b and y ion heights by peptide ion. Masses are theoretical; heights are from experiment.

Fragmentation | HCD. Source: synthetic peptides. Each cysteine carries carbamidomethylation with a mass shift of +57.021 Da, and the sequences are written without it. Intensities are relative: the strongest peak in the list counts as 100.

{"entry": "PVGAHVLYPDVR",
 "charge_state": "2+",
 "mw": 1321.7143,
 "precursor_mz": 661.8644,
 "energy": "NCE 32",
 "peak_list": {"175.119": [12, "y1"],"197.128": [5, "b2"],"254.150": [9, "b3"],"274.187": [100, "y2"],"325.187": [8, "b4"],"462.246": [25, "b5"],"486.267": [10, "y4"],"499.775": [11, "y8++"],"535.293": [2, "y9++"],"561.314": [23, "b6"],"563.804": [10, "y10++"],"613.338": [9, "y11++"],"649.330": [15, "y5"],"674.398": [15, "b7"],"762.414": [39, "y6"],"837.462": [13, "b8"],"861.483": [27, "y7"],"998.542": [17, "y8"],"1049.542": [16, "b10"],"1126.600": [18, "y10"]}}

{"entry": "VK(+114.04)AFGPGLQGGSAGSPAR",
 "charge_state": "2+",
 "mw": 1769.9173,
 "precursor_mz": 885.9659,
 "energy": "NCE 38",
 "peak_list": {"175.119": [14, "y1"],"342.214": [7, "b2"],"343.209": [18, "y3"],"413.251": [14, "b3"],"430.241": [6, "y4"],"487.262": [12, "y5"],"558.299": [10, "y6"],"560.319": [3, "b4"],"577.799": [6, "y13++"],"645.331": [7, "y7"],"702.353": [14, "y8"],"759.374": [55, "y9"],"887.433": [42, "y10"],"1000.517": [13, "y11"],"1057.538": [21, "y12"],"1154.591": [77, "y13"],"1211.613": [100, "y14"],"1341.691": [2, "b14"],"1358.681": [62, "y15"],"1429.718": [75, "y16"]}}

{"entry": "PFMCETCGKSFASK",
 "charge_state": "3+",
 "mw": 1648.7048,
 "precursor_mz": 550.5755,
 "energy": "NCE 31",
 "peak_list": {"147.113": [28, "y1"],"234.145": [22, "y2"],"245.128": [38, "b2"],"305.182": [5, "y3"],"376.169": [4, "b3"],"442.718": [3, "y8++"],"452.250": [3, "y4"],"493.242": [10, "y9++"],"536.200": [3, "b4"],"539.282": [22, "y5"],"637.779": [55, "y11++"],"665.242": [4, "b5"],"667.377": [4, "y6"],"703.299": [100, "y12++"],"724.399": [22, "y7"],"776.833": [73, "y13++"],"884.429": [16, "y8"],"985.477": [19, "y9"],"1114.520": [11, "y10"],"1274.550": [11, "y11"]}}

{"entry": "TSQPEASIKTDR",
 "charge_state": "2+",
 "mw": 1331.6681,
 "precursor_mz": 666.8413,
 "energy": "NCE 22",
 "peak_list": {"175.119": [8, "y1"],"189.087": [3, "b2"],"317.146": [7, "b3"],"391.194": [3, "y3"],"508.772": [59, "y9++"],"519.289": [5, "y4"],"572.801": [20, "y10++"],"614.278": [3, "b6"],"616.318": [7, "y11++"],"632.373": [2, "y5"],"719.405": [8, "y6"],"790.442": [8, "y7"],"919.484": [2, "y8"],"1016.537": [100, "y9"],"1158.564": [9, "b11"]}}

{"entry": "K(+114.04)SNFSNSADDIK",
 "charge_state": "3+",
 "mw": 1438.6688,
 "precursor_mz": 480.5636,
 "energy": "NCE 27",
 "peak_list": {"147.113": [45, "y1"],"260.197": [74, "y2"],"324.664": [12, "y6++"],"330.177": [15, "b2"],"339.664": [11, "b5++"],"375.224": [9, "y3"],"381.685": [4, "y7++"],"440.201": [15, "b7++"],"444.220": [83, "b3"],"475.720": [5, "b8++"],"490.251": [76, "y4"],"498.735": [8, "y9++"],"561.288": [73, "y5"],"591.289": [98, "b4"],"647.289": [7, "b11++"],"648.320": [100, "y6"],"678.321": [27, "b5"],"762.363": [89, "y7"],"792.363": [15, "b6"],"849.395": [28, "y8"]}}

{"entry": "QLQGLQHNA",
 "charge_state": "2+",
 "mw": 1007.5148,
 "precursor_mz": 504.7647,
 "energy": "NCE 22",
 "peak_list": {"204.098": [9, "y2"],"242.150": [27, "b2"],"341.157": [21, "y3"],"370.208": [9, "b3"],"384.193": [33, "y7++"],"440.735": [5, "y8++"],"460.241": [10, "b8++"],"469.215": [43, "y4"],"540.314": [4, "b5"],"582.299": [9, "y5"],"639.321": [100, "y6"],"767.379": [47, "y7"],"880.464": [5, "y8"]}}

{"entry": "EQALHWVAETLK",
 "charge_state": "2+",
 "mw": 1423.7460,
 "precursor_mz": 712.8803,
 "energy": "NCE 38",
 "peak_list": {"147.113": [100, "y1"],"258.108": [39, "b2"],"260.197": [41, "y2"],"329.146": [39, "b3"],"361.245": [25, "y3"],"492.269": [17, "y8++"],"561.324": [24, "y5"],"579.289": [28, "b5"],"660.393": [31, "y6"],"765.368": [27, "b6"],"846.472": [36, "y7"],"864.436": [13, "b7"],"935.473": [15, "b8"],"983.531": [14, "y8"]}}

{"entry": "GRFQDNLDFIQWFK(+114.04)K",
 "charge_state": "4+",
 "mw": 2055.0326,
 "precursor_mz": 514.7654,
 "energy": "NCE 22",
 "peak_list": {"147.113": [7, "y1"],"214.130": [5, "b2"],"302.646": [4, "b5++"],"359.667": [24, "b6++"],"361.198": [3, "b3"],"361.703": [4, "y4++"],"370.875": [7, "y7+++"],"389.251": [10, "y2"],"409.217": [2, "y8+++"],"416.209": [31, "b7++"],"425.732": [11, "y5++"],"446.912": [6, "y9+++"],"473.723": [11, "b8++"],"482.274": [32, "y6++"],"484.926": [2, "y10+++"],"489.257": [14, "b4"],"536.319": [29, "y3"],"547.257": [8, "b9++"],"555.808": [54, "y7++"],"603.799": [5, "b10++"],"604.284": [21, "b5"],"613.322": [100, "y8++"],"669.864": [28, "y9++"],"718.327": [52, "b6"],"722.398": [50, "y4"],"726.885": [4, "y10++"],"784.399": [4, "y11++"],"831.411": [6, "b7"],"850.457": [34, "y5"],"946.438": [5, "b8"],"963.541": [6, "y6"],"1093.506": [5, "b9"]}}

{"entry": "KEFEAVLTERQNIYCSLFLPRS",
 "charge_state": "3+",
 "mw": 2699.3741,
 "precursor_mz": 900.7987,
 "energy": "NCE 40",
 "peak_list": {"258.145": [48, "b2"],"359.204": [100, "y3"],"405.213": [24, "b3"],"472.288": [36, "y4"],"534.256": [8, "b4"],"605.293": [8, "b5"],"619.356": [44, "y5"],"704.361": [8, "b6"],"732.440": [32, "y6"],"819.472": [32, "y7"],"827.430": [44, "y13++"],"891.951": [12, "y14++"],"942.475": [16, "y15++"],"979.503": [40, "y8"],"999.017": [32, "y16++"],"1041.520": [12, "b17++"],"1048.552": [36, "y17++"],"1084.070": [52, "y18++"],"1142.566": [52, "y9"],"1148.591": [28, "y19++"],"1222.126": [36, "y20++"],"1255.650": [12, "y10"],"1286.647": [20, "y21++"],"1369.693": [8, "y11"],"1497.752": [8, "y12"]}}

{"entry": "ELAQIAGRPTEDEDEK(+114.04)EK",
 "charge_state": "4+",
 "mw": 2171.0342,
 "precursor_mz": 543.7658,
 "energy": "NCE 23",
 "peak_list": {"147.113": [2, "y1"],"243.134": [13, "b2"],"324.172": [4, "y4++"],"381.685": [4, "y5++"],"442.230": [4, "b4"],"446.206": [4, "y6++"],"497.230": [10, "y11+++"],"503.720": [4, "y7++"],"516.237": [30, "y12+++"],"518.293": [6, "y3"],"539.917": [100, "y13+++"],"555.314": [3, "b5"],"577.611": [66, "y14+++"],"620.297": [12, "y15+++"],"632.969": [2, "b16+++"],"643.976": [18, "y16+++"],"647.336": [8, "y4"],"667.291": [9, "y10++"],"745.342": [4, "y11++"],"762.363": [12, "y5"],"763.360": [5, "b14++"],"773.853": [17, "y12++"],"809.371": [36, "y13++"],"865.913": [32, "y14++"],"891.405": [2, "y6"]}}